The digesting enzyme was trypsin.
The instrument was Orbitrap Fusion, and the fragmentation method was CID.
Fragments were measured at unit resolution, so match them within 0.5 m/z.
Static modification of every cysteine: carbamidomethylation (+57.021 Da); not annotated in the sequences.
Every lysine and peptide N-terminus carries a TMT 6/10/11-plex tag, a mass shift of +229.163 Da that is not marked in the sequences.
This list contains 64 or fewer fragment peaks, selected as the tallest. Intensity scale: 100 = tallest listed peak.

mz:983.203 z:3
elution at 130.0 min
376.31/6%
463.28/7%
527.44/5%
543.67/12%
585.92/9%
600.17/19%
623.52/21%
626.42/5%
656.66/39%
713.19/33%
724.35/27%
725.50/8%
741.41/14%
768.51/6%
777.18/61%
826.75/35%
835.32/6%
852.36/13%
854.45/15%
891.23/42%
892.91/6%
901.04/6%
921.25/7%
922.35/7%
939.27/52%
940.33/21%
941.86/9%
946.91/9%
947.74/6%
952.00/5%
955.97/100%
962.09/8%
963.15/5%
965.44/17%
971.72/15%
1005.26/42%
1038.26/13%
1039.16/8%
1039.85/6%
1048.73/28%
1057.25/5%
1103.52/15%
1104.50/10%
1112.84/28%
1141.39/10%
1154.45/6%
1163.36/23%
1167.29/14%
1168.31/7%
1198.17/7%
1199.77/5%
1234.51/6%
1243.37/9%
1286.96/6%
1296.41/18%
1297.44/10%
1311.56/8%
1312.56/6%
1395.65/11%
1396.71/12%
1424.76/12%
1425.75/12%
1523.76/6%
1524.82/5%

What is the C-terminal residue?
That is lysine (K).

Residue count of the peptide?
Its length is 21 residues.

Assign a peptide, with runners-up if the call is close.
TRLENQNLLIQVEEVSQTCSK - confident, 99%

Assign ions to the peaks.
955.97 -> b(14)^2, 777.18 -> b(11)^2, 939.27 -> y(6), 891.23 -> b(13)^2, 1005.26 -> b(15)^2, 656.66 -> b(9)^2, 826.75 -> b(12)^2, 713.19 -> b(10)^2, 1048.73 -> b(16)^2, 1112.84 -> b(17)^2, 724.35 -> y(4), 1163.36 -> b(18)^2, 940.33 -> y(6) isotope, 600.17 -> b(3), 1296.41 -> y(9), 1103.52 -> b(17)-18^2, 1167.29 -> y(8), 852.36 -> y(5), 1038.26 -> y(7), 1424.76 -> b(10), 1425.75 -> b(10) isotope, 1395.65 -> y(10), 1297.44 -> y(9) isotope, 946.91 -> b(14)-17^2 or b(14)-18^2, 1243.37 -> b(19)^2, 1311.56 -> b(9), 1039.16 -> y(7) isotope, 725.50 -> y(4) isotope, 1168.31 -> y(8) isotope, 922.35 -> y(6)-17, 921.25 -> y(6)-18, 463.28 -> y(2), 1312.56 -> b(9) isotope, 376.31 -> y(1), 835.32 -> y(5)-17, 1523.76 -> y(11), 1524.82 -> y(11) isotope